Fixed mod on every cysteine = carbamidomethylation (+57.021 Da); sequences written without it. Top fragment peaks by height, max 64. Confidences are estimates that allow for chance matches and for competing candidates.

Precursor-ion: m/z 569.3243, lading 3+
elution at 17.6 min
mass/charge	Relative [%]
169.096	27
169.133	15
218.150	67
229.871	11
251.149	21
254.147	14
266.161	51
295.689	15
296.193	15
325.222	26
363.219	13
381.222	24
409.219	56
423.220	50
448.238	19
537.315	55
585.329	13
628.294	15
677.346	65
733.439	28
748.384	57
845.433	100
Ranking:
  GTLHKPVKPAGATTEAK - almost certain, 99%
Modified residues: none; Chemical formula: C75H128N22O23; Theoretical neutral mass: 1704.9523 Da; Intensity explained: 89%; Cleavages seen: 8 of 16; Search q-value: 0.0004; Taxon: Cupriavidus metallidurans; Observed mass: 1704.951 Da; Order taken from the database: G1-H4, P6-V7, G11-T13, T14-E15, A16-K17
Peak identities: internal-PA = 169.096; y2 = 218.150; internal-LH = 251.149; b3-18 = 254.147; internal-HK = 266.161; internal-KPV = 325.222; a4 = 381.222; b4 = 409.219; y9^2 = 423.220; y4 = 448.238; b5 = 537.315; y12^2 = 585.329; y7 = 677.346; b7 = 733.439; y8 = 748.384; y9 = 845.433

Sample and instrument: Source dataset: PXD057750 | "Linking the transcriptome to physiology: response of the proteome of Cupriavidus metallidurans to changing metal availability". Species sampled: Cupriavidus metallidurans CH34. Sample details: medium: Tris-buffered mineral salt medium with sodium gluconate. Peptides were produced with trypsin as the protease. Acquired on Orbitrap Exploris 480 with HCD.